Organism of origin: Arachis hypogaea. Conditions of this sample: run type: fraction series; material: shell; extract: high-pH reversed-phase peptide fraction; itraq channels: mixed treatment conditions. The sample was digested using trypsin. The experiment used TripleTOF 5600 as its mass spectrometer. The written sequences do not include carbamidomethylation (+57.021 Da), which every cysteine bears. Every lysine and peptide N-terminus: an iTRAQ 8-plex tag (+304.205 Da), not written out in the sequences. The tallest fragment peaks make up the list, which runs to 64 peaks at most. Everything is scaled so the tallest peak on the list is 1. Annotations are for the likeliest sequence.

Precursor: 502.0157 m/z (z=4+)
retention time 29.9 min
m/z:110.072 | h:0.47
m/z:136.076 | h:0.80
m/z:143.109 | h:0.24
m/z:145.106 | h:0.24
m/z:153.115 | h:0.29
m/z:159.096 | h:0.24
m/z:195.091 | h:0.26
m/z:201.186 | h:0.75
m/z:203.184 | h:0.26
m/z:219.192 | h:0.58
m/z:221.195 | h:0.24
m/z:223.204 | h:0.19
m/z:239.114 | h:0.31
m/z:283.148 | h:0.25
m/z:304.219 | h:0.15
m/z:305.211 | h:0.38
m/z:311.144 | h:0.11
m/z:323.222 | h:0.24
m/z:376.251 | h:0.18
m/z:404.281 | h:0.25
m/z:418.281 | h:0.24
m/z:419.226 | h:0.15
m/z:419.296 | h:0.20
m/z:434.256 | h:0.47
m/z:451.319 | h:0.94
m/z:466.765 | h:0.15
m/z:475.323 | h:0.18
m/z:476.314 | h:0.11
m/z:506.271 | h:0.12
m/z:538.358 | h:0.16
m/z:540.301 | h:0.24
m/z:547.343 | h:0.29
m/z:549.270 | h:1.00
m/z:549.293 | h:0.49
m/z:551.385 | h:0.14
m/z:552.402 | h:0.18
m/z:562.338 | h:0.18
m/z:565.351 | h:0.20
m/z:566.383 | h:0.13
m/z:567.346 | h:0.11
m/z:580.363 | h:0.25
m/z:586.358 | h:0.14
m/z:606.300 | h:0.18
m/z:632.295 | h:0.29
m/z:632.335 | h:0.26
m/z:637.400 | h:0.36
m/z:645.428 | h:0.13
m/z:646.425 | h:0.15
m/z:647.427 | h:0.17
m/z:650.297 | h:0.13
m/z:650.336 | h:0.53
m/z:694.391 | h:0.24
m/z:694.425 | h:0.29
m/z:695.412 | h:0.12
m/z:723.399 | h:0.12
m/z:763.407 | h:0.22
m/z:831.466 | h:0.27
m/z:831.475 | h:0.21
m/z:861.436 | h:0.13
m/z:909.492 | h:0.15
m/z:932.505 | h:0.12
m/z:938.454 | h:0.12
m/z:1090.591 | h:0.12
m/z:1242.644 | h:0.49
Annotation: 451.319 [y1 +K], 637.400 [y2 +W], 694.425 [y3 +G], 831.475 [y4 +H], 466.765 [y5^2 +T], 540.301 [y6^2 +F], 1242.644 [y7 +Y], 434.256 [b1 +E], 549.293 [b2 +D], 650.336 [b3 +T], 763.407 [b4 +L], 110.072 [immonium H], 136.076 [immonium Y], 305.211 [cleaved tag]
Best candidate: EDTLYFTHGWK (prob. 99%)
Mods: only the fixed ones; Molecular formula: C80[13C]14H137N21[15N]2O25; Precursor error: -11.4 ppm; Bonds covered: 10 of 10; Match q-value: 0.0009; Protein: TF-B3 domain-containing protein (Ahy_B06g086045, A0A444YWJ8); Protein's organism: Arachis hypogaea; Measured neutral mass: 2004.034 Da